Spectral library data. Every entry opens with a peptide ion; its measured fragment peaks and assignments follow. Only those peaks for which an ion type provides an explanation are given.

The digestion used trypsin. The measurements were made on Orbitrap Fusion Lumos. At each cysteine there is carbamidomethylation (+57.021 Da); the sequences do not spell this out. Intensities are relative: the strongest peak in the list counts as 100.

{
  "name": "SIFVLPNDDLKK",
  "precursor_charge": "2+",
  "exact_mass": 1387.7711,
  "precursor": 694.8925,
  "mzs": [120.081, 129.102, 173.128, 201.123, 275.206, 327.131, 348.191, 388.289, 419.263, 442.156, 447.260, 503.317, 555.242, 683.334, 811.432, 829.439, 942.524, 1041.592, 1188.659],
  "intensities": [20.87, 78.82, 38.35, 27.71, 3.82, 4.01, 46.34, 4.98, 5.21, 13.48, 13.58, 4.28, 16.17, 12.54, 6.54, 100.00, 41.56, 17.09, 16.31],
  "assignment": ["imm(F)", "y1-18", "a2", "b2", "y2", "PND internal", "b3", "y3", "a4", "PNDD internal", "b4", "y4", "PNDDL internal", "PNDDLK internal", "y7-18", "y7", "y8", "y9", "y10"]
}
Assignment confidence: confident

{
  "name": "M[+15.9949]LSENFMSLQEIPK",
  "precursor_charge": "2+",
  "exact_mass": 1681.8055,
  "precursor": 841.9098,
  "mzs": [129.102, 130.086, 147.113, 197.128, 201.123, 226.154, 233.131, 242.149, 244.165, 258.109, 261.126, 284.162, 329.182, 330.148, 331.124, 332.164, 348.158, 357.246, 371.191, 458.222, 459.193, 486.293, 591.242, 614.346, 738.312, 814.468, 945.502, 1092.568, 1206.612, 1335.649, 1422.693],
  "intensities": [10.86, 4.76, 13.57, 19.14, 4.44, 12.43, 100.00, 7.03, 84.23, 10.97, 54.10, 7.05, 4.99, 6.76, 6.43, 5.37, 9.39, 9.36, 12.13, 13.24, 4.58, 5.71, 4.26, 8.39, 6.49, 20.13, 19.19, 8.81, 12.27, 4.31, 19.56],
  "assignment": ["y1-18", "y1-17", "y1", "b2-64", "LS internal", "y2-18", "a2", "LQ internal", "y2", "QE internal", "b2", "b3-64", "SLQ internal", "b3-18", "SEN internal", "MSL internal", "b3", "y3", "LQE internal", "SLQE internal", "b4-18", "y4", "b5", "y5", "b6", "y7", "y8", "y9", "y10", "y11", "y12"]
}
Assignment confidence: confident